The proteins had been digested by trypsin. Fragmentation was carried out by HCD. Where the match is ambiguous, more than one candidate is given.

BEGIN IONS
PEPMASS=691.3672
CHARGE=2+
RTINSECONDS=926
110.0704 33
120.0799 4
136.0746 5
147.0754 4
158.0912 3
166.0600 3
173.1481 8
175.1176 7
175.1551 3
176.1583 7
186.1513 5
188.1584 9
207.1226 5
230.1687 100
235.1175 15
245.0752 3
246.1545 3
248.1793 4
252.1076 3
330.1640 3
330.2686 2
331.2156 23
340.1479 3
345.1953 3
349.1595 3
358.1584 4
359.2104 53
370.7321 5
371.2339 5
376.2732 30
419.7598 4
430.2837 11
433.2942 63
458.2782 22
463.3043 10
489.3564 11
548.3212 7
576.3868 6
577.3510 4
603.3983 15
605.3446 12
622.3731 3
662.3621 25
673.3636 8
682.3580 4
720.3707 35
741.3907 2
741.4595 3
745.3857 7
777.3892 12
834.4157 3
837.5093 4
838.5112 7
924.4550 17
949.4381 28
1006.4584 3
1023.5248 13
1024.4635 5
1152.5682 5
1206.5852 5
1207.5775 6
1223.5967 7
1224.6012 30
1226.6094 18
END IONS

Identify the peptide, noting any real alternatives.
[TMT6plex]-EVFDNDGK[TMT6plex]
Certainty: almost certain
Other candidates: n/a

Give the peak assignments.
120.08 = immonium F, 230.17 = tag ion, 331.22 = a1, 359.21 = b1, 376.27 = y1, 430.28 = a2, 433.29 = y2, 458.28 = b2, 548.32 = y3, 577.35 = a3, 605.34 = b3, 662.36 = y4, 682.36 = p-H2O^2, 720.37 = b4, 777.39 = y5, 834.42 = b5, 924.46 = y6, 949.44 = b6, 1006.46 = b7, 1023.52 = y7

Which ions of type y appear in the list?
y1, y2, y3, y4, y5, y6 and y7.

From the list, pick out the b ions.
b1, b2, b3, b4, b5, b6 and b7.